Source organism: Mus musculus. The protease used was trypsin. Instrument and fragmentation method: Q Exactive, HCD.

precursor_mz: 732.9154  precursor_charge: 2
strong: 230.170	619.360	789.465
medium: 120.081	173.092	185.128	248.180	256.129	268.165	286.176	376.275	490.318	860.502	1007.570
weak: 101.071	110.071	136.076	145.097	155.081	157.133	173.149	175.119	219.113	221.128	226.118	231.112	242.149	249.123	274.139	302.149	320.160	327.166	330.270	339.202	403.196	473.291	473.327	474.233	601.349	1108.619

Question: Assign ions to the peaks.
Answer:
| m/z | ion |
|---|---|
| 376.275 | y1 +K(+229.16) |
| 490.318 | y2 +N |
| 619.360 | y3 +E |
| 789.465 | y5 +GI |
| 860.502 | y6 +A |
| 1007.570 | y7 +F |
| 1108.619 | y8 +T |
| 185.128 | b2 +LA |
| 286.176 | b3 +T |
| 473.291 | y2-NH3 |
| 601.349 | y3-H2O |
| 268.165 | b3-H2O |
| 339.202 | b4-H2O |
| 157.133 | a2 |
| 145.097 | int(AT-CO) |
| 155.081 | int(AT-H2O) |
| 173.092 | int(AT) |
| 219.113 | int(FA) |
| 221.128 | int(TF-CO) |
| 231.112 | int(TF-H2O) |
| 242.149 | int(AGI) |
| 249.123 | int(TF) |
| 256.129 | int(TAT-H2O) |
| 274.139 | int(TAT) |
| 302.149 | int(ATF-H2O) |
| 320.160 | int(ATF) |
| 120.081 | immonium F |
| 230.170 | intact tag |

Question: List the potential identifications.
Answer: LATATFAGIENK(+229.16)
Assignment confidence: 0.99

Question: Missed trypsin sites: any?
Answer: No.